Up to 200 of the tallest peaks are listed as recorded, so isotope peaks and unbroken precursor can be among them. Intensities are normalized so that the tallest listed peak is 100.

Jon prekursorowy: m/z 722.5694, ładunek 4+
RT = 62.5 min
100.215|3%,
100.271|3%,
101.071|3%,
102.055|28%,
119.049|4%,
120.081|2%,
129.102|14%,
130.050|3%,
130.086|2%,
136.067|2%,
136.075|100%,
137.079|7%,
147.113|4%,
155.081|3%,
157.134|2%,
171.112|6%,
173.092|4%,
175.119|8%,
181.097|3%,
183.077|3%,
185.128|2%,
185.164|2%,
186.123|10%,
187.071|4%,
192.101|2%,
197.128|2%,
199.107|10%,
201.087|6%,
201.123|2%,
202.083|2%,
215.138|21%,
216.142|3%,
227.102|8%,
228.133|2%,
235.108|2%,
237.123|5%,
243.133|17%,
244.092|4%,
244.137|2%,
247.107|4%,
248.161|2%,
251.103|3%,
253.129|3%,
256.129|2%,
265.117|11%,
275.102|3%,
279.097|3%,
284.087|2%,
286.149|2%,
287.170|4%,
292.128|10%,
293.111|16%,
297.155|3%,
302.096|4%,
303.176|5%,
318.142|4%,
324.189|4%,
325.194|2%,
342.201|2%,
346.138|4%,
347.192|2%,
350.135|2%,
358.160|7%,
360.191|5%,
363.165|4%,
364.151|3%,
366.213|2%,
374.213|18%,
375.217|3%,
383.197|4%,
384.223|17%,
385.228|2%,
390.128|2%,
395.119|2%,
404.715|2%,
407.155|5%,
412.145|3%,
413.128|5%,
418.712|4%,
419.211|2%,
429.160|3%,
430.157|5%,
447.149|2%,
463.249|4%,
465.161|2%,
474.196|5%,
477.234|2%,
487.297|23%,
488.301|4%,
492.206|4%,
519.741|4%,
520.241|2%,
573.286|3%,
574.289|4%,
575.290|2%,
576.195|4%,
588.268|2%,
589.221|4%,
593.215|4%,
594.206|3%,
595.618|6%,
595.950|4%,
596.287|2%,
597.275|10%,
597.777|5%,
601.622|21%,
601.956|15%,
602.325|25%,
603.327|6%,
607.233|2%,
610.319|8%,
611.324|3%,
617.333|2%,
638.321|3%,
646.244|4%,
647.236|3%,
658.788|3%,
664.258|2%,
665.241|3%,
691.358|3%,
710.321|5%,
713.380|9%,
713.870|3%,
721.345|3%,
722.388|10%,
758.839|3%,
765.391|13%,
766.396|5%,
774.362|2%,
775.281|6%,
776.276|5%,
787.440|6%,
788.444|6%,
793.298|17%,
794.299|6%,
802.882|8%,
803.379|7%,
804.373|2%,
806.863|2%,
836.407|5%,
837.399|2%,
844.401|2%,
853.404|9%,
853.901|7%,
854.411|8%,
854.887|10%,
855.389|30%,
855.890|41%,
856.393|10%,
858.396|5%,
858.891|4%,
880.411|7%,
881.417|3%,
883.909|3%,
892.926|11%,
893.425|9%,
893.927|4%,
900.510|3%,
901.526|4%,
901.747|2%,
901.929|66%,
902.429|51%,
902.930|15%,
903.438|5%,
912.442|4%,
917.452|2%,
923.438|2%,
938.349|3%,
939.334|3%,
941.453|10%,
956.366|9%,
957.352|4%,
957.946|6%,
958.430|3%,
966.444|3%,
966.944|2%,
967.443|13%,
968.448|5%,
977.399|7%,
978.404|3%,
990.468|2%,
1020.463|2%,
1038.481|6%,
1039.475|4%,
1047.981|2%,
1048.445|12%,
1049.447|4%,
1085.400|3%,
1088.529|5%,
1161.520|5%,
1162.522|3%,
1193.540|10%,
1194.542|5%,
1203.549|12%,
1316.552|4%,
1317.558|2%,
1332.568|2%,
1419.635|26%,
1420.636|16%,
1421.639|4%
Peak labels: y1 +R 175.119, y2 +Q 303.176, y3 +A 374.213, y4 +L 487.297, y5 +D 602.325, y6 +Y 765.391, y6^2 383.197, y7 +D 880.411, y8 +S 967.443, y10 +PE 1193.540, y10^2 597.275, y12 +PE 1419.635, y12^2 710.321, y13^2 +K 774.362, y14^2 +G 802.882, y15^2 +T 853.404, y16^2 +P 901.929, y16^3 601.622, y17^2 +E 966.444, y18^2 +Y 1047.981, b2 +EA 201.087, b3 +Y 364.151, b4 +Q 492.206, b5 +D 607.233, b6 +G 664.258, b7 +E 793.298, b8 +Y 956.366, b9 +E 1085.400, y2-NH3 286.149, y10-H2O^2 588.268, y15-H2O^2 844.401, y16-H2O^2 892.926, y17-NH3^2 957.946, b2-H2O 183.077, b3-H2O 346.138, b4-H2O 474.196, b5-H2O 589.221, b6-H2O 646.244, b6-NH3 647.236, b7-H2O 775.281, b8-H2O 938.349, b8-NH3 939.334, a1 102.055, a2 173.092, int. LA-CO 157.134, int. PT-CO 171.112, int. PT-H2O 181.097, int. LA 185.128, int. GK 186.123, int. GE 187.071, int. PT 199.107, int. EP 227.102, int. AY 235.108, int. QD 244.092, int. DY-CO 251.103, int. PTG 256.129, int. EY-CO 265.117, int. EY-H2O 275.102, int. DY 279.097, int. DGE-H2O 284.087, int. TGK 287.170, int. YQ 292.128, int. EY 293.111, int. DGE 302.096, int. GEY 350.135, int. AYQ 363.165, int. PTGK 384.223, int. YQD 407.155, int. PESD 429.160, int. QDGE 430.157, int. DGEY 465.161, int. PTGKPE 610.319, imm(Q) 101.071, imm(Y) 136.075, imm(Y) iso1 137.079, y3 iso1 375.217, int. PTGK iso1 385.228, y4 iso1 488.301, y10^2 iso1 597.777, y16^3 iso1 601.956, y5 iso1 603.327, int. PTGKPE iso1 611.324, y6 iso1 766.396, b7 iso1 794.299, y15^2 iso1 853.901, y7 iso1 881.417, y16-H2O^2 iso1 893.425, y16-H2O^2 iso2 893.927, y16^2 iso1 902.429, y16^2 iso2 902.930, y16^2 iso3 903.438, y17^2 iso1 966.944, y8 iso1 968.448, y10 iso1 1194.542, y12 iso1 1420.636, y12 iso2 1421.639
Suggested sequence: EAYQDGEYEPTGKPEPESDYDLAQR
Conf.: high, 99%
Mods: none | Chemical formula: C124H179N31O49 | Explained intensity: 63% | Bond coverage: 21 of 24 | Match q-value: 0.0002 | Neutral mass: 2886.248 Da
Likely co-fragmented peptide: EIVLPPHEEESVTEPEAEK (3+, m/z 721.36): y1 147.113, b2 243.133, b3 342.201, y3 347.192, y5 573.286, y7 803.379

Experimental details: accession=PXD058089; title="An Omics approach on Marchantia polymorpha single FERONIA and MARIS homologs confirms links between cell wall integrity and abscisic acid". In terms of species, the sample is from Marchantia polymorpha. The sample: run type: fraction series; material: thallus with rhizoids; pooled conditions: Tak-1, Tak-2, Mpfer-1, Mpmri-1; extract: strong cation exchange fractionation; fraction: SCX fraction 5. Cleavage enzyme: trypsin. Mass spectrometer: Q Exactive Plus. Fragmentation method: HCD.